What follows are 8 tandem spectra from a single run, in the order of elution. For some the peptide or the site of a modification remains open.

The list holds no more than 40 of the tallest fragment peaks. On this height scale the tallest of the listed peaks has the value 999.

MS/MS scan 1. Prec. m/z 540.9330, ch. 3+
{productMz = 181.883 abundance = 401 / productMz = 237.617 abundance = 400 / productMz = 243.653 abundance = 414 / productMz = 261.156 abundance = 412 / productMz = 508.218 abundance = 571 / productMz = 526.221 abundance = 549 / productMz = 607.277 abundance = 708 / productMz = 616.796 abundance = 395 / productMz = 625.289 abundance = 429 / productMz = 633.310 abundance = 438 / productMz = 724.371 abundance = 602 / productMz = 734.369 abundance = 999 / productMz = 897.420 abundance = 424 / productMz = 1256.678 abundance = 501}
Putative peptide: ESHTAVVYTEKDNK [90%]
Mass error: -1.2 ppm | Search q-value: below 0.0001 | From protein: Host cell factor 1 (Hcfc1, Q61191) | Taxon: Mus musculus | Order taken from the database: E1-A5, E10-D12, N13-K14
Peak identities: 261.156 y2 +NK, 633.310 y5 +EKD, 734.369 y6 +T, 897.420 y7 +Y, 526.221 b5, 625.289 b6 +V, 724.371 b7 +V, 508.218 b5-18, 607.277 b6-18

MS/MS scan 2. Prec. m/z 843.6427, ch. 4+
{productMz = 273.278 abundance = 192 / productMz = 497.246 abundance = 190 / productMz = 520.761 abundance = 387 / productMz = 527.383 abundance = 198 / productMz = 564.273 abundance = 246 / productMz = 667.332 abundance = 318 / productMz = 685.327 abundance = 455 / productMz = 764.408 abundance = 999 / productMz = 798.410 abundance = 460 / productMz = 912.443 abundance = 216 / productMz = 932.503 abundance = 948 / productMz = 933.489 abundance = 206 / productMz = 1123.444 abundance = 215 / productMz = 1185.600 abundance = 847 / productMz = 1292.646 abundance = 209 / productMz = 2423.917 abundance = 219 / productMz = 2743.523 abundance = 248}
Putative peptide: NRPETSLNQSNVTTEDMYTNGSPAPGSPAHAK [90%]
Mass error: -2.0 ppm | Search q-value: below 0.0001 | From protein: 55 kDa erythrocyte membrane protein (Mpp1, P70290) | Taxon: Mus musculus | Order taken from the database: N1-E4, T5-S6, N11-S22, P23-A24, P25-K32
Peak identities: 764.408 y8, 932.503 y10 +PA, 497.246 b4, 685.327 b6 +TS, 798.410 b7 +L, 912.443 b8 +N, 520.761 b9^2 +Q, 564.273 b10^2 +S

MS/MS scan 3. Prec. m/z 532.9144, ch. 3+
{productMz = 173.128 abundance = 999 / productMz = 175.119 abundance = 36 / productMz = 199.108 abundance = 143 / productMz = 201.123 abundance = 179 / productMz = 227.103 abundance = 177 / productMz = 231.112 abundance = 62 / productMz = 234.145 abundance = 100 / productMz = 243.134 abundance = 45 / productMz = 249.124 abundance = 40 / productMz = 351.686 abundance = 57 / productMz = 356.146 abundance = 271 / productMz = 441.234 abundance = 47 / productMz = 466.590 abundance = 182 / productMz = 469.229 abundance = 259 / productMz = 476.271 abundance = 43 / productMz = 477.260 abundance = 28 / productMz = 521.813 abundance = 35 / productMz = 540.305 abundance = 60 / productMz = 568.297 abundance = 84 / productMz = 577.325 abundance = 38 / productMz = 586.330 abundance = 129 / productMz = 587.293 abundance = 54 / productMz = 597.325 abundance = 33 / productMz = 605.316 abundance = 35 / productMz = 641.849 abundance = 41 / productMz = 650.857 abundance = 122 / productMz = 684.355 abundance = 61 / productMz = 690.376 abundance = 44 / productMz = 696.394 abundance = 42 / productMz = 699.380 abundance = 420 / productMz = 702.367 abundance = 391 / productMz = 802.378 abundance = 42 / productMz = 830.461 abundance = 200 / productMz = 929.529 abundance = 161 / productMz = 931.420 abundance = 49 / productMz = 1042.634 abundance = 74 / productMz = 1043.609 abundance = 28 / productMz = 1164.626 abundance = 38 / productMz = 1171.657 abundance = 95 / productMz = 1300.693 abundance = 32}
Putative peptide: EFEFIESQTSSHR [90%]
Mass error: -0.1 ppm | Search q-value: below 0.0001 | From protein: C-type lectin domain family 7 member A (Clec7a, Q6QLQ4) | Taxon: Mus musculus | Order taken from the database: E1-I5, S7-Q8, T9-H12
Peak identities: 175.119 y1 +R, 587.293 y5, 802.378 y7 +SQ, 931.420 y8 +E, 249.124 a2

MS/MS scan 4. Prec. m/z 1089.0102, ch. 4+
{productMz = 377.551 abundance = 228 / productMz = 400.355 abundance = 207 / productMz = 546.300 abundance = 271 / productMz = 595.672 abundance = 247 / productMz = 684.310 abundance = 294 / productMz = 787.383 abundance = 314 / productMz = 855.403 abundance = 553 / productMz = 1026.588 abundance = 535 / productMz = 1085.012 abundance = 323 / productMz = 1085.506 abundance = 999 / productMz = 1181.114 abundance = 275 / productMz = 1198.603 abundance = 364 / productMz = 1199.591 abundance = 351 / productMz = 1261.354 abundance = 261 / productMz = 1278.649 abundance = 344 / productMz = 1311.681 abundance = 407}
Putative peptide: EGAAHAFAQYNM[Oxidation]DQFTPVKIEGYDDQVLITEHGDLGNSR [60%]
Peak identities: 546.300 y5, 855.403 y8 +HGD, 1085.506 y10 +TE, 1198.603 y11 +I, 1311.681 y12 +L, 684.310 b7

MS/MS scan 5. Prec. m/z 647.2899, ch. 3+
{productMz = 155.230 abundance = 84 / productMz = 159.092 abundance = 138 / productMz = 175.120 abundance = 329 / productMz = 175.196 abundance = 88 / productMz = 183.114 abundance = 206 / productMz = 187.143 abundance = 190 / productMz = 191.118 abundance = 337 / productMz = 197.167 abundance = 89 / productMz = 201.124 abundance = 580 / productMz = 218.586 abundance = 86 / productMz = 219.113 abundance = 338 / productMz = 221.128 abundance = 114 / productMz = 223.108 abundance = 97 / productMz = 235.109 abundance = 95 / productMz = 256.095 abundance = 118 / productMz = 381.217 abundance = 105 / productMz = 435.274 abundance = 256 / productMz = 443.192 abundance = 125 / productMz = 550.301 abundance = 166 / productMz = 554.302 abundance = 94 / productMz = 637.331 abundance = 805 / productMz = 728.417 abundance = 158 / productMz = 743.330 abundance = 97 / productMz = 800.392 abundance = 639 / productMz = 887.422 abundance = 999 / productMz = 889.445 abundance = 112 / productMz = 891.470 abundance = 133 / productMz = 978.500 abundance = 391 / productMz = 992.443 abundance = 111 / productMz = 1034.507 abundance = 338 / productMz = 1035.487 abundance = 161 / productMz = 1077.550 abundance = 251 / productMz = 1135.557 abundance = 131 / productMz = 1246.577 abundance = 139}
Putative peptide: EVSSGSEETFSYSDFLR [99%]
Mass error: -0.2 ppm | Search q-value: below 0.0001 | Order taken from the database: E1-E8, F15-L16
Peak identities: 175.120 y1 +R, 435.274 y3 +FL, 550.301 y4 +D, 637.331 y5 +S, 800.392 y6 +Y, 887.422 y7 +S, 1034.507 y8 +F, 1135.557 y9 +T, 1246.577 y10-18, 201.124 a2, 235.109 int(FS)

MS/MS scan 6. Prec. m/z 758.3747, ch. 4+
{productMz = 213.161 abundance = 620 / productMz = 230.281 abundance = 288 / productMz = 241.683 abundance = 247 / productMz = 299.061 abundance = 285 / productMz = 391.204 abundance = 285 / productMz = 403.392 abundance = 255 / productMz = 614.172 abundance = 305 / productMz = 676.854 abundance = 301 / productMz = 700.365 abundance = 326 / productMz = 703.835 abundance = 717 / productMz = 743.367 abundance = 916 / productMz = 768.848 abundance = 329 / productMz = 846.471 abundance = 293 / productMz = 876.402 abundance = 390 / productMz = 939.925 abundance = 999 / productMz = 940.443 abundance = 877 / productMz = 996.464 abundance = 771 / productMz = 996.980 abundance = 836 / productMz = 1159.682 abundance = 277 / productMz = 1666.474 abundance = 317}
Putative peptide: VIIEDEQLVLGASQEPVGRWDQDYDR [60%]
Peak identities: 703.835 y11^2, 939.925 y16^2, 996.464 y17^2 +L, 213.161 b2 +VI

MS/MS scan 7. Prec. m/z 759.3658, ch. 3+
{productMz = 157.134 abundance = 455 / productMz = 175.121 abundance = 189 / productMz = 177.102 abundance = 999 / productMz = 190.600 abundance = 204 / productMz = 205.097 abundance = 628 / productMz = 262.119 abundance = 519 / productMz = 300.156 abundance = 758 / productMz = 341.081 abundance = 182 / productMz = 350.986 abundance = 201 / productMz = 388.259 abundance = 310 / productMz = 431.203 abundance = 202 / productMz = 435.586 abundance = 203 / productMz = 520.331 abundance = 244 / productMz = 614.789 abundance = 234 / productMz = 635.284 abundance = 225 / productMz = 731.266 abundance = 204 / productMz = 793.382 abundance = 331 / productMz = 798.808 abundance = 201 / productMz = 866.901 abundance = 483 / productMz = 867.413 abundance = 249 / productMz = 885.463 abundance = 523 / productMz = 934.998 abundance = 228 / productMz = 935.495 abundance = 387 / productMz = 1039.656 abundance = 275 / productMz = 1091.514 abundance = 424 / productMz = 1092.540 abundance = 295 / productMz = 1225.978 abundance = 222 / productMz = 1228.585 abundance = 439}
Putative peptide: ALDMIFSAAQHSNAAIAEMER [90%]
Mass error: +1.3 ppm | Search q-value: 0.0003 | From protein: FYVE, RhoGEF and PH domain-containing protein 2 (Fgd2, Q8BY35) | Taxon: Mus musculus | Order taken from the database: A1-D3, S7-Q10, S12-I16, A17-E20
Peak identities: 175.121 y1 +R, 635.284 y5, 1091.514 y10, 1228.585 y11 +H, 614.789 y11^2, 793.382 y15^2, 866.901 y16^2 +F, 300.156 b3 +ALD, 431.203 b4 +M, 157.134 a2

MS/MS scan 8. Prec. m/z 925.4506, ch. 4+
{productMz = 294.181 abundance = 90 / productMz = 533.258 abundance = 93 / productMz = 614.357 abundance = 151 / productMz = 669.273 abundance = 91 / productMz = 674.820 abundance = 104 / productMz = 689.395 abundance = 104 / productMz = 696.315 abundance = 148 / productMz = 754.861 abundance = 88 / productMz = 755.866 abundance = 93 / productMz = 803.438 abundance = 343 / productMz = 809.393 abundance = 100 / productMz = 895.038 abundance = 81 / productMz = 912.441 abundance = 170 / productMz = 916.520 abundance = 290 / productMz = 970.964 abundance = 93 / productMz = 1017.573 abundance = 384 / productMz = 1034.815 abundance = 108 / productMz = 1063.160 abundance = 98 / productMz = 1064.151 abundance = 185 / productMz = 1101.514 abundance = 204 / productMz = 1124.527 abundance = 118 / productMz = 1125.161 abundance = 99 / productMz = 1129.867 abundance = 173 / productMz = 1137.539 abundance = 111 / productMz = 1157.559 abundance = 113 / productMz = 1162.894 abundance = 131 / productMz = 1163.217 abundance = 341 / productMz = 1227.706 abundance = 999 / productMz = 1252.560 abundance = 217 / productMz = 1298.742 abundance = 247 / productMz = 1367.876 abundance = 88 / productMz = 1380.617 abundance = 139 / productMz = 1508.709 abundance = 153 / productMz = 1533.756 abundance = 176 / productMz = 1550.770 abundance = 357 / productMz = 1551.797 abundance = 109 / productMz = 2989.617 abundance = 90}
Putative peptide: VLVSLSAAGRDEGNYLDDALMKQDAQELYEAGEK [90%]
Mass error: -1.3 ppm | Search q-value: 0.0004 | From protein: Annexin A4 (Anxa4, P97429) | Taxon: Mus musculus | Order taken from the database: V1-L2, S4-L5, S6-D18, A19-M21, A25-E27, E30-K34
Peak identities: 533.258 y5, 696.315 y6 +Y, 809.393 y7 +L, 1137.539 y10 +AQE, 1252.560 y11 +D, 1380.617 y12 +Q, 1508.709 y13 +K, 754.861 y13^2, 912.441 y16^2 +ALM, 1063.160 y29^3, 1129.867 y31^3 +SL, 1162.894 y32^3 +V

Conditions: The specimen is from Mus musculus. Proteins were cut into peptides with trypsin. Run on Orbitrap Exploris 480, fragmented with HCD.